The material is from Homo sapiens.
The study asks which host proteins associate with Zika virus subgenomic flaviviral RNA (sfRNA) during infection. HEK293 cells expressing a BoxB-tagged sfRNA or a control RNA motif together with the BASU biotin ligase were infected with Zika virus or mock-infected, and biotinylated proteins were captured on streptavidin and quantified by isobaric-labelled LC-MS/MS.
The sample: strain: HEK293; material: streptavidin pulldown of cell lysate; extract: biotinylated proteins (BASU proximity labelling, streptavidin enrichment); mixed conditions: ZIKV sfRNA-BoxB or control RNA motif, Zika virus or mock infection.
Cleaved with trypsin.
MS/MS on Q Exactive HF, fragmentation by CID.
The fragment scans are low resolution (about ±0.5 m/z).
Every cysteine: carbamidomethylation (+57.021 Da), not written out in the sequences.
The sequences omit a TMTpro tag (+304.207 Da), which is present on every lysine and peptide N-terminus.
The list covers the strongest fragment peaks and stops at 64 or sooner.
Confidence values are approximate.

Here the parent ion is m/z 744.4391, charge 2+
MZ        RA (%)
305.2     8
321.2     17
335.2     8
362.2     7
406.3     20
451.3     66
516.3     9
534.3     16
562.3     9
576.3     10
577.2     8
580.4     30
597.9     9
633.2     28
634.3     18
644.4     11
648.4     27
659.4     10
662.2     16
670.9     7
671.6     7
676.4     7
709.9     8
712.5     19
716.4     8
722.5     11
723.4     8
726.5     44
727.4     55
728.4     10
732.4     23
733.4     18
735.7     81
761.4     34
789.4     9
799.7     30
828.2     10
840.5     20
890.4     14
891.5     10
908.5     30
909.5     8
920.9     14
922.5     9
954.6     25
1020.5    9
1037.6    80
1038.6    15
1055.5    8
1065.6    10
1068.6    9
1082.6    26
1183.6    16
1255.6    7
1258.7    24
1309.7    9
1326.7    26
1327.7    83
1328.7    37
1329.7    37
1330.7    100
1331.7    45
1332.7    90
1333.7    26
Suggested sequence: TQNLFEK - 99%
Mods: only the fixed ones | Monoisotopic mass: 1486.8641 Da | Precursor mass error: -0.3 ppm | Matched intensity: 39% | Protein: mRNA-decapping enzyme 1B (DCP1B, Q8IZD4) | Position in protein: 352-358 | Taxon: Homo sapiens | Neutral mass: 1486.864 Da | Order not shown by the fragments: none
Identified fragments: 406.3 b1; 451.3 y1; 516.3 b2-H2O; 534.3 b2; 580.4 y2; 648.4 b3; 727.4 y3; 728.4 y3+i; 735.7 precursor-H2O²⁺; 761.4 b4; 840.5 y4; 890.4 b5-H2O; 908.5 b5; 909.5 b5+i; 954.6 y5; 1020.5 b6-NH3; 1037.6 b6; 1038.6 b6+i; 1065.6 y6-NH3; 1082.6 y6